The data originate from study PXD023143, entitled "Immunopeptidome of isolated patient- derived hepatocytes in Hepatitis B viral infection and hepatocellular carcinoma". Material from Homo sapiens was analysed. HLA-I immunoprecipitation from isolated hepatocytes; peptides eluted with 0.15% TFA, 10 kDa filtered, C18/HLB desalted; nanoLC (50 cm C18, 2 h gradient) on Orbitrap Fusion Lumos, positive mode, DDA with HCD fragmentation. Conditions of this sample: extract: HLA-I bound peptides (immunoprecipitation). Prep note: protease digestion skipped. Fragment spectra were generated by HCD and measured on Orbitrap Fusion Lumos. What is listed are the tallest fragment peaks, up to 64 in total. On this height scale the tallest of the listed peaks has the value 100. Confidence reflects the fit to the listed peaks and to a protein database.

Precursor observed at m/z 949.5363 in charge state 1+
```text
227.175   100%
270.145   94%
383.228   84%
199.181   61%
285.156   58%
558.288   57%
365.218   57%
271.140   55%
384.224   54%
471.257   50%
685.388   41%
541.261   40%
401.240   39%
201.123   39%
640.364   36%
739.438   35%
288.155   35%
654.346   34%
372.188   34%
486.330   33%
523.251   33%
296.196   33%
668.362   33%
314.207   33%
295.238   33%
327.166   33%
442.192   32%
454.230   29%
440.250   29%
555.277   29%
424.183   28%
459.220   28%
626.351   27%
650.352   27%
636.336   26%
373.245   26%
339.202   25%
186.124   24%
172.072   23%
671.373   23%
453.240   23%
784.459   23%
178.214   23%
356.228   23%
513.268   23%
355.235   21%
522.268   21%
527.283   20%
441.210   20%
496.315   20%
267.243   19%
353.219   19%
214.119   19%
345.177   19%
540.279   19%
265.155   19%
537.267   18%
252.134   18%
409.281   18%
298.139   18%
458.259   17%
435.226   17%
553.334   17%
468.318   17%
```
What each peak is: 265.155 = y2; 636.336 = y6; 227.175 = b2; 314.207 = b3; 401.240 = b4; 685.388 = b7; 784.459 = b8; 383.228 = b4-H2O; 496.315 = b5-H2O; 553.334 = b6-H2O; 668.362 = b7-NH3; 199.181 = a2; 373.245 = a4; 270.145 = int LSS-H2O; 271.140 = int GNV; 285.156 = int LGN; 288.155 = int LSS; 345.177 = int SSLG; 372.188 = int SLGN; 384.224 = int LGNV
Best candidate: LLSSLGNVF
Confidence in the match: 0.99
Modifications: none; Calculated monoisotopic mass: 948.5280 Da; Precursor error: +1.0 ppm; Cleavages seen: 5 of 8; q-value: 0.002; Source protein: Bax inhibitor 1 (TMBIM6, P55061); Residues: 155-163; Precursor neutral mass: 948.529 Da; Stretches of unproven order: L5-N7